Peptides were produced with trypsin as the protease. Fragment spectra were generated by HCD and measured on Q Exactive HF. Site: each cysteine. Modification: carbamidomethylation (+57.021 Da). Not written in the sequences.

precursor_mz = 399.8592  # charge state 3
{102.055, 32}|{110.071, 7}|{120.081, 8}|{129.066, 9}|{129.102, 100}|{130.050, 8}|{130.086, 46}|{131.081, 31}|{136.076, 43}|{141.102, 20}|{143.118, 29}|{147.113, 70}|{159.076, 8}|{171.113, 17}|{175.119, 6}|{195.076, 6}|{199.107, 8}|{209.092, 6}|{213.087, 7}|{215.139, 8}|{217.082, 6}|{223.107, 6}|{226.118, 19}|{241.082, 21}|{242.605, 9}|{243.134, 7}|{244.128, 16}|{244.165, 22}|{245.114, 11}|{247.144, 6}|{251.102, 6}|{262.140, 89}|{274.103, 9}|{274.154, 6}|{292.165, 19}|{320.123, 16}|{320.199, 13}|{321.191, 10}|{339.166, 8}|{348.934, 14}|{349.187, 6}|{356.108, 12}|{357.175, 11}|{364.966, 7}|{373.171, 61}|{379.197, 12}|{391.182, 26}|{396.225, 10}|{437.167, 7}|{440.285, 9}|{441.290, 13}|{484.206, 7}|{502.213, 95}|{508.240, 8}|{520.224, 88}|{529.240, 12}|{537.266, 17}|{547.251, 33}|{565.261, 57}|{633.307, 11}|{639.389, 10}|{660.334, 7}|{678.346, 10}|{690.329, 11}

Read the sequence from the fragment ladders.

The precursor appears at m/z 399.8592 with charge 3+; its neutral mass is 1196.556 Da.

In the y series, reading runs from the C-terminus and begins at water plus a proton (19.018):
y1 147.113: +128.095 = K
y2 262.140: +115.027 = D
y3 391.182: +129.042 = E
y4 520.224: +129.042 = E
y5 633.307: +113.083 = L/I
y6 690.329: +57.022 = G
The whole peptide (MH+) lies 507.23 above the last y ion, matching a gap of unknown composition

b fragments, read from the N-terminus, starting with one proton (1.007):
b2 292.165: +291.158 = a gap that could be K + Y
b3 379.197: +87.032 = S
b4 508.240: +129.043 = E
b5 565.261: +57.021 = G
b6 678.346: +113.085 = L/I

That gives <gap 291.158>SEGLEEDK; these steps do not settle the rest. L is written for L/I.

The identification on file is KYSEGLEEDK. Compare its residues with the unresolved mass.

Gap 291.158 -> KY (291.158)
Its calculated mass is 1196.556 Da, and the precursor gives 1196.556.

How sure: 99%
Peak identities: 129.10 -> y1-H2O, 502.21 -> y4-H2O, 262.14 -> y2, 520.22 -> y4, 147.11 -> y1, 373.17 -> y3-H2O, 565.26 -> b5, 130.09 -> y1-NH3, 136.08 -> Imm-Y, 547.25 -> b5-H2O, 102.06 -> Imm-E, 143.12 -> internal GL-CO, 391.18 -> y3, 292.17 -> b2, 537.27 -> a5, 171.11 -> internal GL, 244.13 -> y2-H2O, 379.20 -> b3, 633.31 -> y5, 690.33 -> y6, 245.11 -> y2-NH3, 678.35 -> b6, 274.10 -> internal SEG, 215.14 -> internal LE-CO, 508.24 -> b4, 437.17 -> internal YSEG, 660.33 -> b6-H2O, 243.13 -> internal LE, 274.15 -> b2-H2O, 251.10 -> internal YS, 217.08 -> internal SE, 223.11 -> internal YS-CO